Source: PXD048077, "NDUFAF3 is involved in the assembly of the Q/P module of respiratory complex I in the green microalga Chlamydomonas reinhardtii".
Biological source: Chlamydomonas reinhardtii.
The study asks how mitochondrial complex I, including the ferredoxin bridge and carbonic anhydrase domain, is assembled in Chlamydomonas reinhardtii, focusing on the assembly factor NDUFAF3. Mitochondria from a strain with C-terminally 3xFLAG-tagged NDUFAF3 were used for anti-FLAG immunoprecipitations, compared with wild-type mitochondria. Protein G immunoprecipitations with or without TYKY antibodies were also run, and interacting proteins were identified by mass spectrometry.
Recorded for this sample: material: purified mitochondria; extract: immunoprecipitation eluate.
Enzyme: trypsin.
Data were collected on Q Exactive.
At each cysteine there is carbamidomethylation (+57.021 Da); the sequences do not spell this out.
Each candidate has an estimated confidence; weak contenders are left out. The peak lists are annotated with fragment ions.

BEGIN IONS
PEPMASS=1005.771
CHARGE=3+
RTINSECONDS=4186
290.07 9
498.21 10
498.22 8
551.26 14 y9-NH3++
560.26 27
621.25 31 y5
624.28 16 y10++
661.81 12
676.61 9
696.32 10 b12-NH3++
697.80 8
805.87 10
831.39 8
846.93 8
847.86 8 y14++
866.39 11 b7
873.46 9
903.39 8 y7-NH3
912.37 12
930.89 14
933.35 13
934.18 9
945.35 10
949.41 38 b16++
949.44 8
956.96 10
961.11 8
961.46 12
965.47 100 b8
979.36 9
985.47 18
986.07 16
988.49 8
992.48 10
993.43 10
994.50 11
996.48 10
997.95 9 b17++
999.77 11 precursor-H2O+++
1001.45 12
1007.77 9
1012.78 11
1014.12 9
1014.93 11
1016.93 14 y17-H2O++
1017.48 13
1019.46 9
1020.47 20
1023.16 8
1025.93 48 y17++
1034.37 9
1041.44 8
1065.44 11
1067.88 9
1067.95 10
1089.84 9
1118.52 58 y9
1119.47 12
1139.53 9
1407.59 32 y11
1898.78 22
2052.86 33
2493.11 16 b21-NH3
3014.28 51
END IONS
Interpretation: DVWWHAAVPMQSAECEPTWLDSEDR
Conf.: 90%
Modifications: only the fixed ones; Molecular formula: C132H187N35O43S2; Share of listed intensity explained: 42%; Protein match: Acetyl-coenzyme A synthetase (CHLRE_07g353450v5, A8JFR9); Protein positions: 251-275; Residues the ladder does not order: D1-A7, P9-Q11, S12-E14, T18-L20, D21-R25